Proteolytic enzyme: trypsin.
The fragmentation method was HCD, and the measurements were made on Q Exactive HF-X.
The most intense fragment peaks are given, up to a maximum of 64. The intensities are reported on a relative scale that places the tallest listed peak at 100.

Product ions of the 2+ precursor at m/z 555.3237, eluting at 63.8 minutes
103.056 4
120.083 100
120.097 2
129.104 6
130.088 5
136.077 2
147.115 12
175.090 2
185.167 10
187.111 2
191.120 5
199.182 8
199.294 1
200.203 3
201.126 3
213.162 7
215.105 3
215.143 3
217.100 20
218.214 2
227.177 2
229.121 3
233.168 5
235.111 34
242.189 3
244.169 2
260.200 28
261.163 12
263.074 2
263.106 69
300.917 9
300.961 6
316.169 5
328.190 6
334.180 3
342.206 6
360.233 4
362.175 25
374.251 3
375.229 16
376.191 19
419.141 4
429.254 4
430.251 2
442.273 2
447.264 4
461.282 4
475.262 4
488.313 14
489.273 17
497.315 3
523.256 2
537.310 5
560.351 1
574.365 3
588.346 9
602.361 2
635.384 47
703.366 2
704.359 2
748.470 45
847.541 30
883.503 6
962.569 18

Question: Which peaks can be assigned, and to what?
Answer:
imm. F	120.083
b2	263.106
y5	635.384
y6	748.470
a2	235.111
y7	847.541
y2	260.200
b3	362.175
int FLD	376.191
y8	962.569
y3	375.229
y4	488.313
y1	147.115
int LF	261.163
int VL-CO	185.167
int VL	213.162
int DVL	328.190
y1-H2O	129.104
int LDI	342.206
int LF-CO	233.168
y1-NH3	130.088
b4	475.262
int VLF	360.233
a4	447.264
int LD-CO	201.126
a3	334.180
int LFL	374.251
int DV	215.105
int LD	229.121
y2-H2O	242.189
int DV-CO	187.111

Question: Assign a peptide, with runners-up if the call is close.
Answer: FDVLFLDIK
Certainty: confident
Also possible: -